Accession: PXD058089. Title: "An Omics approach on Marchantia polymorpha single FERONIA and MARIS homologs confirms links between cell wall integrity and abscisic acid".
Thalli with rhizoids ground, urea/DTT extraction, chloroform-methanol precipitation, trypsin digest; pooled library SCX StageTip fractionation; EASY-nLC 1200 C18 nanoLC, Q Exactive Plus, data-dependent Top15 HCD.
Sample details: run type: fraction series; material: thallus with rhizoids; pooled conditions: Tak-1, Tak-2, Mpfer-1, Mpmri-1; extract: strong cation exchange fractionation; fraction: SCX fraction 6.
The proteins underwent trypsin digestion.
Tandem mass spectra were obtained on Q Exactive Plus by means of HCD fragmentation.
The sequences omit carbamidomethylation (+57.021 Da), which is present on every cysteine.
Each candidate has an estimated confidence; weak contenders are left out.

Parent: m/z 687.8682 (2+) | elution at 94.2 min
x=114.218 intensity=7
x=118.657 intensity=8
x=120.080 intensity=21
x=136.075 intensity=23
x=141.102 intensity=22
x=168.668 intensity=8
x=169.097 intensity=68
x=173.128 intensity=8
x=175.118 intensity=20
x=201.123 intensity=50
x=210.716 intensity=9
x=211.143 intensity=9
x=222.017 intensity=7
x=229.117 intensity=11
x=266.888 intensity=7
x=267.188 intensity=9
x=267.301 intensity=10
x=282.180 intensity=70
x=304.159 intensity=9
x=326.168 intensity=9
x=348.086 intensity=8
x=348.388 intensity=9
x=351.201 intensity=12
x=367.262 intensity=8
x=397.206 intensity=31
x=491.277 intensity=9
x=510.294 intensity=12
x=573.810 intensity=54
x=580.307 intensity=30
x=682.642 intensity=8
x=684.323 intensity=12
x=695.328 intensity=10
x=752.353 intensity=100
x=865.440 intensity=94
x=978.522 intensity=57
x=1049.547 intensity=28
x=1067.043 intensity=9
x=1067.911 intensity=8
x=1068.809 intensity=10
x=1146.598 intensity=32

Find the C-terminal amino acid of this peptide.
The residue is arginine (R).

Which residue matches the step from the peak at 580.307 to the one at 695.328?
Here the gap is 115.021, a match for aspartate (D) with its residue mass of 115.027.

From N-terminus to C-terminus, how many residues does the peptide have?
Its length is 12 residues.

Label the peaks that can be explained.
  175.118 y1
  304.159 y2
  580.307 y4
  695.328 y5
  752.353 y6
  865.440 y7
  978.522 y8
  1049.547 y9
  1146.598 y10
  573.810 y10++
  229.117 b2
  326.168 b3
  397.206 b4
  510.294 b5
  201.123 a2
  141.102 internal-PA-CO
  169.097 internal-PA
  211.143 internal-LP
  282.180 internal-LPA
  136.075 imm Y

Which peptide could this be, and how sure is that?
DLPALIGDYLER
Estimated confidence: near certain, 99%

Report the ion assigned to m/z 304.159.
The peak at m/z 304.159 belongs to y2, i.e. the last 2 residues (ER), charge 1+.